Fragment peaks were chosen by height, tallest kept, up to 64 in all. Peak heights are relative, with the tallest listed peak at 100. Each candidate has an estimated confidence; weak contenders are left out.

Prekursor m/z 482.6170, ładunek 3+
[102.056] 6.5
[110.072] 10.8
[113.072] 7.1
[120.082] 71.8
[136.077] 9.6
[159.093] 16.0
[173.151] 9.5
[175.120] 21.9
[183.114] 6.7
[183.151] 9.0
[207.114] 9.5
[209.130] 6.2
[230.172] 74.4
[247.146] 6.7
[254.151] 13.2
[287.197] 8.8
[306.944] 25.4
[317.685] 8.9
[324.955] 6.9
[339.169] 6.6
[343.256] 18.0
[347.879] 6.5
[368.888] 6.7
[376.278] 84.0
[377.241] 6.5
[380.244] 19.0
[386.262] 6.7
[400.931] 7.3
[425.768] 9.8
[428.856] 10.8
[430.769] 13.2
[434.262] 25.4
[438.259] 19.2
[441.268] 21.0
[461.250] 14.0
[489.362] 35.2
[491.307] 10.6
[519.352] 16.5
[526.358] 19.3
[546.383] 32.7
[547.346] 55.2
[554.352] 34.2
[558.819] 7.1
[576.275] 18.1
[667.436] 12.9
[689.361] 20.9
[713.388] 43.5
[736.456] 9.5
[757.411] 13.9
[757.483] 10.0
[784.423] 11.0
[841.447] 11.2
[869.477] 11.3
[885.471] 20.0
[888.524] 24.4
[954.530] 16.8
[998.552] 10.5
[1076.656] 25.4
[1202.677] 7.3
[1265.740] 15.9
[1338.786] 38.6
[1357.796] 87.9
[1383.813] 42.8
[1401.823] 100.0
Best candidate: (+229.16)-FGLPLLDSQAR
P(correct): 0.99
Mass error: +3.5 ppm
Share of listed intensity explained: 25%
From protein: Probable septum site-determining protein MinC (minC, Q0KFI3)
Location: 96-106
Observed mass: 1444.829 Da
Order not shown by the fragments: P4-L5, S8-A10
Peak labels: 175.120: y1; 461.250: y4; 576.275: y5; 689.361: y6; 377.241: b1; 434.262: b2; 547.346: b3; 757.483: b5; 519.352: a3; 120.082: immonium F; 230.172: intact tag

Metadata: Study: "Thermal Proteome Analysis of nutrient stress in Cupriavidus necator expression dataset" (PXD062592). Origin (species): Cupriavidus necator H16. Sample conditions: strain: H16; material: cells. The protease here was trypsin. The peptides were measured on Q Exactive. Where isotope peaks gave a fragment's charge, it was converted to its singly charged m/z.